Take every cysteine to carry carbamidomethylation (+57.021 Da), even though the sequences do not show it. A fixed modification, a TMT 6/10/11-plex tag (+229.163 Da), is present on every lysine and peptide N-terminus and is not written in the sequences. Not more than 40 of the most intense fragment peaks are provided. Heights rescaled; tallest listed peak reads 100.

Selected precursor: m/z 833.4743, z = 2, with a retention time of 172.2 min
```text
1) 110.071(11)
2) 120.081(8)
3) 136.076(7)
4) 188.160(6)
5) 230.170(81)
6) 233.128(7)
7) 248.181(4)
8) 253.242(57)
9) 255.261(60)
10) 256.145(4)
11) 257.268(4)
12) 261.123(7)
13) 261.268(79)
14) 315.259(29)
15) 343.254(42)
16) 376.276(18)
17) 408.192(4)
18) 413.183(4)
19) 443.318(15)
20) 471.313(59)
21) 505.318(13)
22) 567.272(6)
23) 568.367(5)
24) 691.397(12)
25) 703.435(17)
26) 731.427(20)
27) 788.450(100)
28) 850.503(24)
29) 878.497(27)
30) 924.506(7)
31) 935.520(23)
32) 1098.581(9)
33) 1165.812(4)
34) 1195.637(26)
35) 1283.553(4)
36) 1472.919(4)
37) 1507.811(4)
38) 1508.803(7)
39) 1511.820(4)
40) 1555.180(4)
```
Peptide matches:
  LQPYFPWEK - 99%
Chemical formula: C77[13C]8H122N14[15N]2O18; Precursor mass error: +0.5 ppm; Backbone bonds with an ion: 8 of 8; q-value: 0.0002; Protein match: Speckle targeted PIP5K1A-regulated poly(A) polymerase (MGAL_10B014408, A0A8B6EVB3); Position in protein: 135-143; Taxon: Mytilus galloprovincialis; Order taken from the database: none
Labelled peaks: 120.081: immonium F, 136.076: immonium Y, 230.170: whole tag, 233.128: int(PY-CO), 261.123: int(PY), 315.259: a(1), 343.254: b(1), 376.276: y(1), 408.192: int(PYF), 413.183: int(PWE), 443.318: a(2), 471.313: b(2), 505.318: y(2), 568.367: b(3), 691.397: y(3), 703.435: a(4), 731.427: b(4), 788.450: y(4), 850.503: a(5), 878.497: b(5), 935.520: y(5), 1098.581: y(6), 1195.637: y(7)

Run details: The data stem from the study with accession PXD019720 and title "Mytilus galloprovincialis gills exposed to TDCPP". organism=Mytilus galloprovincialis. Protease used: trypsin. Acquisition was done on LTQ Orbitrap Elite.